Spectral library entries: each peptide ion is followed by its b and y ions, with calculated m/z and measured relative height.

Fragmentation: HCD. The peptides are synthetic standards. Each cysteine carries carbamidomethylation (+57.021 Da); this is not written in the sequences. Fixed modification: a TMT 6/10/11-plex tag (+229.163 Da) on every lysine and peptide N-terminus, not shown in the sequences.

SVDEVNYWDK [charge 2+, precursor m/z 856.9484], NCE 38
317.202 400 b1+
376.276 999 y1+
416.271 160 b2+
491.303 240 y2+
531.298 749 b3+
660.340 519 b4+
677.382 220 y3+
759.409 220 b5+
840.445 120 y4+
873.452 310 b6+
954.488 120 y5+
1036.515 120 b7+
1053.557 50 y6+
1182.599 60 y7+
1222.594 20 b8+
1297.626 30 y8+
1337.621 80 b9+
1396.695 10 y9+

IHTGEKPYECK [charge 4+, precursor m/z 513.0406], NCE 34
240.660 210 b2++
268.657 90 y2++
291.184 170 b3++
319.695 140 b4++
343.254 320 b1+
375.566 729 b6+++
376.276 400 y1+
384.216 230 b5++
407.917 180 b7+++
462.271 180 b8+++
463.236 370 y5++
480.313 390 b2+
505.285 170 b9+++
536.306 809 y2+
562.845 999 b6++
641.865 210 y6++
665.349 519 y3+
692.903 50 b8++
706.386 100 y7++
734.897 390 y8++
757.424 70 b9++
767.425 90 b5+
785.421 140 y9++
828.412 250 y4+
925.465 370 y5+

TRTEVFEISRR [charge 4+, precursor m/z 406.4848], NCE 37
175.119 809 y1+
209.630 90 y3++
244.163 140 b2++
266.172 789 y4++
269.821 10 y6+++
294.687 40 b3++
330.693 150 y5++
331.220 110 y2+
359.208 999 b4++
404.227 589 y6++
408.742 519 b5++
418.252 180 y3+
431.573 40 y10+++
453.761 450 y7++
482.277 480 b6++
483.607 130 b10+++
518.283 210 y8++
531.336 70 y4+
546.798 699 b7++
568.807 190 y9++
588.367 10 b3+
603.340 50 b8++
646.856 50 y10++
660.379 70 y5+
717.409 80 b4+
807.447 60 y6+
816.478 90 b5+
963.546 50 b6+
1092.589 40 b7+

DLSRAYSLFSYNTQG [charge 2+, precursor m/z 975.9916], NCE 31
204.098 240 y2+
305.146 200 y3+
345.197 330 b1+
419.188 60 y4+
458.281 60 b2+
545.313 50 b3+
568.319 120 b8++
641.853 220 b9++
685.369 290 b10++
701.414 60 b4+
766.901 330 b11++
772.451 70 b5+
823.922 999 b12++
874.446 669 b13++
935.515 120 b6+
938.476 609 b14++
1022.547 70 b7+
1135.631 120 b8+
1282.699 150 b9+
1369.731 140 b10+
1493.702 40 y13+
1532.795 100 b11+
1606.786 50 y14+
1646.838 100 b12+
1747.885 40 b13+

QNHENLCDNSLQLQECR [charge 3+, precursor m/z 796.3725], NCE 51
175.119 190 y1+
305.169 390 b3++
335.150 240 y2+
358.229 569 b1+
369.690 300 b4++
426.712 240 b5++
464.192 50 y3+
472.272 999 b2+
483.254 30 b6++
609.331 250 b3+
705.335 50 y5+
738.373 50 b4+
833.393 30 y6+
852.416 40 b5+
946.477 20 y7+
1033.510 10 y8+

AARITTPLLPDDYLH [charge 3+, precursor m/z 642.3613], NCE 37
156.077 999 y1+
264.676 20 b3++
269.161 130 y2+
301.207 10 b1+
371.742 10 b5++
380.169 10 y6++
422.266 30 b6++
432.224 30 y3+
470.793 20 b7++
527.335 320 b8++
528.346 30 b3+
547.251 20 y4+
583.877 519 b9++
632.403 20 b10++
689.916 130 b11++
747.430 879 b12++
759.331 50 y6+
828.962 140 b13++
843.525 30 b6+
885.504 40 b14++
1053.662 80 b8+
1166.746 150 b9+
1493.853 30 b12+

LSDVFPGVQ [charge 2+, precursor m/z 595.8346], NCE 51
147.076 200 y1+
246.145 20 y2+
343.254 90 b1+
430.286 60 b2+
545.313 999 b3+
644.382 140 b4+
791.450 40 b5+

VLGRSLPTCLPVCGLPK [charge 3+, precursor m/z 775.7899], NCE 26
237.168 50 y2++
328.226 30 b4++
329.239 70 b1+
371.742 30 b5++
376.276 180 y1+
428.284 30 b6++
442.323 30 b2+
473.328 999 y2+
500.297 130 y7++
527.335 30 b8++
556.839 20 y8++
586.413 50 y3+
607.350 370 b9++
643.434 190 y4+
663.892 400 b10++
712.418 120 b11++
761.952 190 b12++
803.465 270 y5+
841.968 100 b13++
855.561 40 b6+
870.479 220 b14++
902.533 80 y6+
914.013 20 y14++
927.021 180 b15++
942.523 30 y15++
975.547 20 b16++
999.065 80 y16++
999.586 430 y7+
1112.670 20 y8+
1213.693 50 b9+
1272.701 20 y9+
1326.776 130 b10+
1470.801 20 y11+
1522.898 30 b12+
1739.950 10 b14+
1853.034 20 b15+

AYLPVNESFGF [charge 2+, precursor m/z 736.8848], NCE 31
166.086 80 y1+
223.108 90 y2+
301.207 40 b1+
370.176 50 y3+
464.271 170 b2+
577.355 999 b3+
674.407 50 b4+
773.476 719 b5+
887.519 180 b6+
1016.561 150 b7+
1103.593 160 b8+
1307.683 10 b10+

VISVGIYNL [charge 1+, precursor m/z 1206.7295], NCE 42
329.239 999 b1+
442.323 509 b2+
529.355 599 b3+
628.423 130 b4+
685.445 290 b5+
798.529 20 b6+

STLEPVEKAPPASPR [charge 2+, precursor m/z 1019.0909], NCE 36
175.119 230 y1+
272.172 120 y2+
317.202 210 b1+
359.204 100 y3+
418.250 390 b2+
526.824 50 y8++
527.294 100 y5+
531.334 370 b3+
591.346 90 y9++
624.346 719 y6+
660.377 989 b4+
689.406 490 y11++
695.383 220 y7+
707.421 90 b9++
753.927 70 y12++
757.429 100 b5+
839.993 70 b12++
856.498 60 b6+
860.993 70 y14++
883.509 110 b13++
985.540 160 b7+
1052.641 270 y8+
1181.684 140 y9+
1342.798 220 b8+
1377.805 999 y11+
1413.835 250 b9+
1506.848 140 y12+
1619.932 80 y13+
1720.979 100 y14+